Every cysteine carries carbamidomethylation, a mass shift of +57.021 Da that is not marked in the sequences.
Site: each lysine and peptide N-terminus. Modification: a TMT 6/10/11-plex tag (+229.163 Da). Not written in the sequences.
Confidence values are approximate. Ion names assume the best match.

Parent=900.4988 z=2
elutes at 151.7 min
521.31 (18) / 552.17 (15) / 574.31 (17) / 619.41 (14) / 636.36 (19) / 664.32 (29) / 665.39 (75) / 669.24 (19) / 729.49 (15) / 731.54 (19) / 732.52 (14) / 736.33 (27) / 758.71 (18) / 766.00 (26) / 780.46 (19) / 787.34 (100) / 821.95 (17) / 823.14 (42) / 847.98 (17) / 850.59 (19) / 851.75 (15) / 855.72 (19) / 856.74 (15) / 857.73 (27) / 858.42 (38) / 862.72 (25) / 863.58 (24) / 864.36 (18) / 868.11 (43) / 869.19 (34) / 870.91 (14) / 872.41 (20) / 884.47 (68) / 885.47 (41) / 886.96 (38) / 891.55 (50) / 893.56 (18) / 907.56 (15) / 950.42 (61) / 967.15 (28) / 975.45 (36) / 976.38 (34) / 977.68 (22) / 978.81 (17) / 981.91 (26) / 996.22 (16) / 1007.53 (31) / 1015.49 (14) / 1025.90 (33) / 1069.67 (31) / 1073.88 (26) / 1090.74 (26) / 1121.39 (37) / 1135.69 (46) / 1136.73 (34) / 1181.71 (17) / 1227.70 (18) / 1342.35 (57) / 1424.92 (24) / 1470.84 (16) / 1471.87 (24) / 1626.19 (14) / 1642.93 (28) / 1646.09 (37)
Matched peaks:
* 665.39 = y4+
* 780.46 = y5+
* 893.56 = y6+
* 950.42 = y7+
* 664.32 = b4+
* 850.59 = b5+
* 907.56 = b6+
* 1135.69 = b8+
* 636.36 = a4+
* 891.55 = precursor-H2O++
Putative peptide: FSSLWGLDTTSK
How sure: secure, 99%
PTMs: only the fixed ones | Molecular formula: C77[13C]8H132N16[15N]2O24 | Monoisotopic mass: 1798.9871 Da | Error: -2.2 ppm | Share of listed intensity explained: 19% | Backbone bonds with an ion: 5 of 11 | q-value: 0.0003 | Species: Homo sapiens | Stretches of unproven order: F1-L4, T9-K12

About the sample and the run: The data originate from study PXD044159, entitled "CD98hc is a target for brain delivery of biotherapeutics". Sample organism: Homo sapiens. The digest was prepared with trypsin. MS instrument: Orbitrap Fusion | fragmentation: CID. Fragment tolerance: 0.5 m/z.